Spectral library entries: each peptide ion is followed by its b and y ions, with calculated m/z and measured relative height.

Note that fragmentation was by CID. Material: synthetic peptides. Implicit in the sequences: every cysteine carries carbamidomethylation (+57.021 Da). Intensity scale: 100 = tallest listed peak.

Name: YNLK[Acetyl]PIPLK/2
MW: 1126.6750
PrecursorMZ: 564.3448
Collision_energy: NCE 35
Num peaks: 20
260.197 7 y2
278.114 38 b2
284.197 8 y5++
357.250 100 y3
369.250 2 y6++
386.224 2 b6++
391.198 28 b3
425.792 20 y7++
434.750 3 b7++
470.334 8 y4
482.813 20 y8++
491.292 2 b8++
567.386 4 y5
658.356 10 b5
737.492 66 y6
771.440 35 b6
850.576 39 y7
868.493 4 b7
964.619 5 y8
981.577 16 b8

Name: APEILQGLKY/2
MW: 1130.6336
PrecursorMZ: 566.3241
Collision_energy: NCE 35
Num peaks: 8
182.081 10 y1
310.176 50 y2
475.787 40 b9++
480.282 20 y4
524.308 10 b5
652.366 40 b6
822.472 100 b8
950.567 50 b9

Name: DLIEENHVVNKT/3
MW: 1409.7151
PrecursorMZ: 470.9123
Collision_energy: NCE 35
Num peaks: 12
229.118 23 b2
342.202 9 b3
349.203 1 y6++
362.203 1 y3
406.225 3 y7++
426.198 1 b7++
461.272 14 y4
535.267 44 y9++
560.340 2 y5
582.288 2 b10++
591.809 100 y10++
646.336 1 b11++

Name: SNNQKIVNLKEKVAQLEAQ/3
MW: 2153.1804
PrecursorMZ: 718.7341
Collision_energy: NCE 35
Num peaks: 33
218.114 3 y2
392.719 2 b7++
444.184 6 b4
449.741 3 b8++
460.240 2 y4
506.283 7 b9++
570.330 6 b10++
572.279 5 b5
588.299 4 y5
628.864 2 y11++
634.852 13 b11++
659.336 4 y6
685.363 11 b6
698.899 10 b12++
735.420 2 y13++
748.433 20 b13++
783.952 18 b14++
784.431 30 b7
791.962 5 y14++
847.981 22 b15++
856.009 5 y15++
886.499 4 y8
898.474 9 b8
904.523 31 b16++
920.039 3 y16++
969.044 100 b17++
977.060 5 y17++
1004.563 93 b18++
1011.558 17 b9
1015.542 8 y9
1034.081 1 y18++
1139.653 2 b10
1143.637 1 y10

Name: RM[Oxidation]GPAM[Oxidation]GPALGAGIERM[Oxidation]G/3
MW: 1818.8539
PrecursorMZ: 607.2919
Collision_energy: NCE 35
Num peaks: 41
223.075 5 y2
311.155 2 y5++
338.649 1 b6++
339.666 3 y6++
361.165 2 b3
367.160 2 b7++
375.184 3 y7++
379.176 14 y3
403.695 9 y8++
415.686 3 b8++
451.205 19 b9++
458.218 3 b4
460.237 8 y9++
495.755 4 y10++
508.218 82 y4
529.255 6 b5
536.257 36 b11++
544.282 12 y11++
571.776 100 b12++
572.793 26 y12++
600.287 4 b13++
621.302 14 y5
646.310 4 y13++
656.829 41 b14++
676.291 4 b6
678.324 50 y6
681.829 3 y14++
721.350 13 b15++
730.355 1 y15++
733.312 5 b7
749.361 17 y7
758.866 3 y16++
799.401 46 b16++
806.383 67 y8
830.365 2 b8
832.384 2 y17++
872.918 1 b17++
901.402 5 b9
919.467 7 y9
1014.486 5 b10
1071.507 1 b11

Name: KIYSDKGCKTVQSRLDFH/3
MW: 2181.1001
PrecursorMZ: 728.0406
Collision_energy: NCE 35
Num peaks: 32
242.186 1 b2
303.145 16 y2
304.158 3 b5++
387.698 1 y6++
405.250 1 b3
418.172 2 y3
492.282 2 b4
531.256 2 y4
540.779 5 b9++
551.786 2 y9++
591.303 2 b10++
607.309 11 b5
615.833 5 y10++
640.837 4 b11++
687.357 3 y5
695.848 17 y11++
704.866 7 b12++
735.404 1 b6
774.389 5 y6
788.407 23 y13++
826.433 3 b14++
845.920 3 y14++
882.975 4 b15++
889.436 15 y15++
902.448 10 y7
940.488 100 b16++
952.456 3 b8
970.968 59 y16++
1001.516 5 y8
1014.023 32 b17++
1027.510 19 y17++
1102.564 4 y9

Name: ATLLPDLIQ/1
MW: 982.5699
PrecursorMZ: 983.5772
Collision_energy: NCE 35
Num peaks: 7
399.260 2 b4
585.324 100 y5
611.340 11 b6
698.408 24 y6
724.424 49 b7
811.492 10 y7
837.508 78 b8

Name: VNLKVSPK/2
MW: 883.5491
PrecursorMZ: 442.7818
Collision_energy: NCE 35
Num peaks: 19
147.113 7 y1
214.119 49 b2
215.637 4 y4++
228.152 2 b4++
244.166 20 y2
321.203 1 b6++
327.203 15 b3
331.198 31 y3
336.226 9 y6++
369.729 5 b7++
393.248 100 y7++
430.266 38 y4
455.298 6 b4
554.366 15 b5
558.361 52 y5
641.398 19 b6
671.445 82 y6
738.451 7 b7
785.488 12 y7

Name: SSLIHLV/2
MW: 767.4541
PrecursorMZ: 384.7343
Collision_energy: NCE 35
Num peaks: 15
118.086 2 y1
175.071 38 b2
231.170 3 y2
269.653 36 b5++
288.155 12 b3
297.702 20 y5++
326.195 5 b6++
341.218 10 y6++
368.229 19 y3
401.239 5 b4
481.313 59 y4
538.298 5 b5
594.397 100 y5
651.382 9 b6
681.429 4 y6

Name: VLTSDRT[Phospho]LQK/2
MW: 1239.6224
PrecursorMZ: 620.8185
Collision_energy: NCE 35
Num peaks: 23
213.160 29 b2
275.171 15 y2
314.207 13 b3
363.189 5 y5++
388.255 28 y3
401.239 5 b4
420.702 9 y6++
427.194 9 b7++
464.218 17 y7++
483.736 4 b8++
514.742 100 y8++
516.266 48 b5
547.766 5 b9++
569.269 8 y4
672.367 13 b6
725.371 49 y5
840.398 11 y6
853.382 10 b7
927.430 14 y7
966.466 8 b8
1028.477 32 y8
1094.524 58 b9
1141.561 1 y9

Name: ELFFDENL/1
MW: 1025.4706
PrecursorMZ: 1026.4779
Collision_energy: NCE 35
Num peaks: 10
375.187 2 y3
390.202 8 b3
490.214 8 y4
537.271 10 b4
637.283 53 y5
652.298 30 b5
781.340 100 b6
784.351 91 y6
895.383 96 b7
897.435 8 y7

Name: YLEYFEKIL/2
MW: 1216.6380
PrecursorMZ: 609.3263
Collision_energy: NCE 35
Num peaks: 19
245.186 14 y2
277.155 43 b2
373.281 16 y3
406.197 30 b3
406.731 7 y6++
471.253 3 y7++
487.237 23 b7++
502.324 19 y4
527.795 16 y8++
543.779 100 b8++
569.261 24 b4
649.392 27 y5
716.329 11 b5
812.455 41 y6
845.372 19 b6
941.498 69 y7
973.467 74 b7
1054.582 5 y8
1086.551 93 b8

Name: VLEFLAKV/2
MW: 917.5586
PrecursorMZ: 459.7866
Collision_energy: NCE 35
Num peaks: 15
213.160 40 b2
246.181 10 y2
317.218 13 y3
342.202 13 b3
353.710 2 y6++
401.247 67 b7++
410.252 4 y7++
430.302 10 y4
489.271 6 b4
577.371 27 y5
602.355 13 b5
673.392 47 b6
706.413 100 y6
801.487 51 b7
819.497 7 y7